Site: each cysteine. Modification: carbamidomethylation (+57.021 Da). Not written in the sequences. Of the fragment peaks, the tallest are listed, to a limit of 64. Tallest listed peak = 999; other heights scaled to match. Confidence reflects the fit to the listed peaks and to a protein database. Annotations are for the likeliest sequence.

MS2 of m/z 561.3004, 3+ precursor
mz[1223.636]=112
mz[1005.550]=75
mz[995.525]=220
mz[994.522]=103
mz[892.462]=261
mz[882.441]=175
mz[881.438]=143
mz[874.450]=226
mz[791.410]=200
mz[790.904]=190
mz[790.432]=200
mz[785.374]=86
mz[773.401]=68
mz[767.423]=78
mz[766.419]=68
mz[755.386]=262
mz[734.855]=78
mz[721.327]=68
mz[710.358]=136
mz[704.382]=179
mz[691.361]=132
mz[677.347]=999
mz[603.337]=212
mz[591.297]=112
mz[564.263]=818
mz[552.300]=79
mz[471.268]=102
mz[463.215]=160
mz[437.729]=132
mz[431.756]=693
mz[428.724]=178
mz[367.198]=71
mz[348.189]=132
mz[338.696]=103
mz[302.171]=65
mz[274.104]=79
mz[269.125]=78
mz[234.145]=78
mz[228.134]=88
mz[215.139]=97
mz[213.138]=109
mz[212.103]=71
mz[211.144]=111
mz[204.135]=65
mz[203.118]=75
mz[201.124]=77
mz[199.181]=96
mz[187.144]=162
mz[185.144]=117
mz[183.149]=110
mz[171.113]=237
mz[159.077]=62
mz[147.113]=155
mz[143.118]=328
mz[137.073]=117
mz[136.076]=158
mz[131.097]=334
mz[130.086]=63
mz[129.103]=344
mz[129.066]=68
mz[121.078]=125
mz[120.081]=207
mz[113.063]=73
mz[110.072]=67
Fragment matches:
| m/z | ion |
|---|---|
| 147.113 | y(1) +K |
| 234.145 | y(2) +S |
| 348.189 | y(3) +N |
| 463.215 | y(4) +D |
| 564.263 | y(5) +T |
| 677.347 | y(6) +I |
| 790.432 | y(7) +I |
| 591.297 | b(5) |
| 704.382 | b(6) +L |
| 791.410 | b(7) +S |
| 892.462 | b(8) +T |
| 1005.550 | b(9) +I |
| 129.103 | y(1)-H2O |
| 130.086 | y(1)-NH3 |
| 773.401 | b(7)-H2O |
| 874.450 | b(8)-H2O |
| 437.729 | b(8)-H2O 2+ |
| 302.171 | LST internal |
| 120.081 | immonium F |
What it could be:
* M(+15.99)FKPALSTIITDNSK, 99%
Elemental formula: C74H124N18O24S | Precursor mass error: +2.2 ppm | Bond coverage: 10 of 14 | Protein: CBS domain-containing protein CBSCBSPB3 (CBSCBSPB3, Q9LF97) | Species: Arabidopsis thaliana | Precursor neutral mass: 1680.879 Da

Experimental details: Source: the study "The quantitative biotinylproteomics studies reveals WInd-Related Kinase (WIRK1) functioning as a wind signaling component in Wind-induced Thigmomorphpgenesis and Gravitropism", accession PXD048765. Origin (species): Arabidopsis thaliana. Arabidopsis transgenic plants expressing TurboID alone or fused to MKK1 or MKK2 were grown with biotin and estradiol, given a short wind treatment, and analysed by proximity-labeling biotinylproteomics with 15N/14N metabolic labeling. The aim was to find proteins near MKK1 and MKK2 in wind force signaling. Sample details: material: aerial parts; treatment: wind 4 m/s for 5 min; genotype: MKK1-TurboID transgenic. The mass spectrometer was Orbitrap Fusion Lumos.